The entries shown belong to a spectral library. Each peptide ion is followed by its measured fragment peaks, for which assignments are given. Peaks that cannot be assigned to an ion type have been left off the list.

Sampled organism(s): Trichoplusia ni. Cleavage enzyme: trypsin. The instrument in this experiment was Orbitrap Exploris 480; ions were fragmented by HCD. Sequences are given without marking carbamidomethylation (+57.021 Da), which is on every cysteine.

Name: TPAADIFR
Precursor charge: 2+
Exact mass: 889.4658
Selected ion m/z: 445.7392
# Ion m/z,RelativeIntensity,ion
120.082,29,immonium F
141.103,19,int PA-CO
169.098,15,int PA
171.114,21,a2
175.120,24,y1
199.109,17,b2
240.136,4,int PAA
252.137,6,b3-H2O
258.111,5,int AAD
270.147,5,b3
305.164,7,y2-NH3
322.189,4,y2
395.218,38,y7++
435.274,25,y3
436.739,5,parent-H2O++
550.303,19,y4
621.339,48,y5
692.377,100,y6
789.429,16,y7
Confidence: 99%

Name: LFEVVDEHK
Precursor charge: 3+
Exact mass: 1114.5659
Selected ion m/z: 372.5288
# Ion m/z,RelativeIntensity,ion
120.082,100,immonium F
129.103,5,y1-H2O
130.087,3,y1-NH3
147.114,5,y1
198.107,4,y3-H2O++
201.125,19,int EV-CO
229.120,4,int EV
233.166,27,a2
249.101,5,int EH-H2O
249.125,34,int FE-CO
261.162,11,b2
266.163,11,y2-H2O
267.111,10,int EH
277.120,31,int FE
284.174,23,y2
376.189,5,int FEV
382.138,8,int DEH
390.205,7,b3
395.206,9,y3-H2O
413.217,11,y3
419.211,9,y7-H2O++
481.208,5,int VDEH
510.235,6,y4-H2O
528.245,30,y4
609.303,5,y5-H2O
627.314,30,y5
726.384,25,y6
837.415,4,y7-H2O
855.425,8,y7
Confidence: 99%

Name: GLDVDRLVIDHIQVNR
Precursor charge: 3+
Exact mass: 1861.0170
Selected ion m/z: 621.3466
# Ion m/z,RelativeIntensity,ion
143.119,60,a2
171.114,15,b2
175.120,21,y1
225.099,8,int DH-CO
253.095,7,int DH
286.142,11,b3
289.164,7,y2
383.722,38,y6++
388.232,23,y3
441.236,11,y7++
498.282,11,y4-H2O
499.269,13,y4-NH3
516.292,97,y4
526.307,9,y13+++
615.346,21,parent-H2O+++
617.335,30,b11++
629.378,77,y5
656.339,8,b6
730.907,6,y12-NH3++
737.913,7,b13++
739.421,7,y12++
766.437,32,y6
769.428,17,b7
788.956,11,y13++
789.459,12,y13++ M+1
837.959,7,y14-NH3++
840.503,7,a8
846.469,55,y14++
868.497,23,b8
881.461,27,y7
981.581,13,b9
994.553,16,y8
1096.607,100,b10
1233.667,11,b11
Confidence: 99%

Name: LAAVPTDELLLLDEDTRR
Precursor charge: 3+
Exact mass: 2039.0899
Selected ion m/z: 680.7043
# Ion m/z,RelativeIntensity,ion
157.135,21,a2
175.120,5,y1
185.130,34,b2
256.167,41,b3
432.272,5,y3
443.183,5,int PTDE
556.264,9,int PTDEL
676.345,4,y5
744.395,6,y12++
794.921,7,y13++
795.421,11,y13++ M+1
834.442,5,y14-H2O++
834.932,7,y14-NH3++
843.444,100,y14++
928.504,13,y16++
964.018,13,y17++
1017.534,4,y8
Confidence: 99%